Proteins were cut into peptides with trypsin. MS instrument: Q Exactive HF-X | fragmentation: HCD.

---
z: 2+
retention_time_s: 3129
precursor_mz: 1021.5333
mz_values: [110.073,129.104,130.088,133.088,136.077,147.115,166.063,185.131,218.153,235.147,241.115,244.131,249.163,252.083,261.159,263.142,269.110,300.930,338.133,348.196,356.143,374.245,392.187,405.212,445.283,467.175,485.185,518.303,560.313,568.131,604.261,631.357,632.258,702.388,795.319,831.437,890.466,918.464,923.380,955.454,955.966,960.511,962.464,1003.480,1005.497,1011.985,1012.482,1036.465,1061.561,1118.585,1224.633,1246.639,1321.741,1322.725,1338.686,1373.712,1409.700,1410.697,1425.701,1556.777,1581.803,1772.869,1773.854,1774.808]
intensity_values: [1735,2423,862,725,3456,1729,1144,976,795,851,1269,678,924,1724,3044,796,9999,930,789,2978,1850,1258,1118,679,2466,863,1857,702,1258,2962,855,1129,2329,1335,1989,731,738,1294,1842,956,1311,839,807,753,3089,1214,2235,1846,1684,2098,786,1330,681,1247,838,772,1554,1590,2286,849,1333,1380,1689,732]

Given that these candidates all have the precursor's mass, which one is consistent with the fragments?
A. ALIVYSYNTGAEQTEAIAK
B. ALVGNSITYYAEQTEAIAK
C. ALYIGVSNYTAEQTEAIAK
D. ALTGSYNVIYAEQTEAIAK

C, that is, ALYIGVSNYTAEQTEAIAK.

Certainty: fairly confident, 90%
Assigned peaks:
imm(Y): 136.077
b3: 348.196
y1-H2O: 129.104
y13: 1425.701
y1: 147.115
y10: 1061.561
b13: 1410.697
y15: 1581.803
b2: 185.131
y1-NH3: 130.088
y9: 960.511
y2: 218.153
y11: 1224.633
b5: 518.303
int. GVS: 244.131
Likely co-fragmented peptide: MHSEFYQLSSEAADALNK [z=2] - y2 261.159, b2 269.110, b3 356.143, y3 374.245, y4 445.283, b4 485.185, y5 560.313, b5 632.258, y7 702.388, b6 795.319, y9 918.464, b7 923.380, y10 1005.497, b8 1036.465, y11 1118.585, y12 1246.639, y13 1409.700, y14 1556.777